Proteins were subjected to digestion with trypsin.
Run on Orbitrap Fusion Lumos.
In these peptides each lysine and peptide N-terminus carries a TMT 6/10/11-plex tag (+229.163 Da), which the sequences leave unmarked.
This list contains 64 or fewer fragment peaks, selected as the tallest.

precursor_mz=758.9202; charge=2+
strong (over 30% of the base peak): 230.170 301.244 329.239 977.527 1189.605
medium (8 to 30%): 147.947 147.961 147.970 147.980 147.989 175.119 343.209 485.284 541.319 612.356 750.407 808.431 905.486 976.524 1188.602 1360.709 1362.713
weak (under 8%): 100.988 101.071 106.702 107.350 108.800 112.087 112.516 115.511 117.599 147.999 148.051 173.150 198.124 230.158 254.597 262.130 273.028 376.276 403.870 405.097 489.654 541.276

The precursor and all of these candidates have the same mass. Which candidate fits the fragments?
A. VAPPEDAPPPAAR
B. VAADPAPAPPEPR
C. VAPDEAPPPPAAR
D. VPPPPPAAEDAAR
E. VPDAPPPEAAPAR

E - VPDAPPPEAAPAR. The number of matched b and y ions is 3 for A, 3 for B, 5 for C, 3 for D and 10 for E.

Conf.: high, 99%
Annotated peaks:
* 230.170 = whole tag
* 329.239 = b1
* 301.244 = a1
* 541.319 = b3
* 1188.602 = y12
* 976.524 = y10
* 485.284 = y5
* 905.486 = y9
* 175.119 = y1
* 612.356 = b4
* 750.407 = precursor-NH3²⁺
* 808.431 = y8
* 343.209 = y3
* 112.087 = imm R-NH3